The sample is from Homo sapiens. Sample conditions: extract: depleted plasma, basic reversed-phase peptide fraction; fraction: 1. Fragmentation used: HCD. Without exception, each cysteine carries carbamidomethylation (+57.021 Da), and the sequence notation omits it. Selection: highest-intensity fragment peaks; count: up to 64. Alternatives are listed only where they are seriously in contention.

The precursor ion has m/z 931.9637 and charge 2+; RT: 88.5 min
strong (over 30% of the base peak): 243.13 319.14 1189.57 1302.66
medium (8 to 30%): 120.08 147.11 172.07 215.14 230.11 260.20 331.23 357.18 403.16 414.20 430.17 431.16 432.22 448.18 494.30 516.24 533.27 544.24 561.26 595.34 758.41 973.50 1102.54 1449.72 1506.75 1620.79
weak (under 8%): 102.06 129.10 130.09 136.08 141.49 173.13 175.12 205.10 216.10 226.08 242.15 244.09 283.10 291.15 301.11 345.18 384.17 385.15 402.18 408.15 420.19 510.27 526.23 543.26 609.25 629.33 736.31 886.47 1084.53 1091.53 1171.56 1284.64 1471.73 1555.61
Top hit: IENGFISESQYTYALK
Reliability: 0.99
Modifications: none
Molecular formula: C85H127N19O28
Explained intensity: 83%
Cleavages seen: 14 of 15
Organism: Homo sapiens
Order taken from the database: I1-E2
Annotation:
mz,ion
102.06,E immonium
120.08,F immonium
129.10,y1-H2O
130.09,y1-NH3
136.08,Y immonium
147.11,y1
172.07,int NG
205.10,int GF
215.14,a2
216.10,int SQ
226.08,int EN-H2O
243.13,b2
244.09,int EN
260.20,y2
283.10,int ENG-H2O
301.11,int ENG
319.14,int NGF
331.23,y3
357.18,b3
414.20,b4
432.22,int NGFI
448.18,int ENGF
494.30,y4
533.27,a5
543.26,b5-H2O
544.24,b5-NH3
561.26,b5
595.34,y5
758.41,y6
886.47,y7
973.50,y8
1084.53,y9-H2O
1102.54,y9
1171.56,y10-H2O
1189.57,y10
1284.64,y11-H2O
1302.66,y11
1449.72,y12
1506.75,y13
1620.79,y14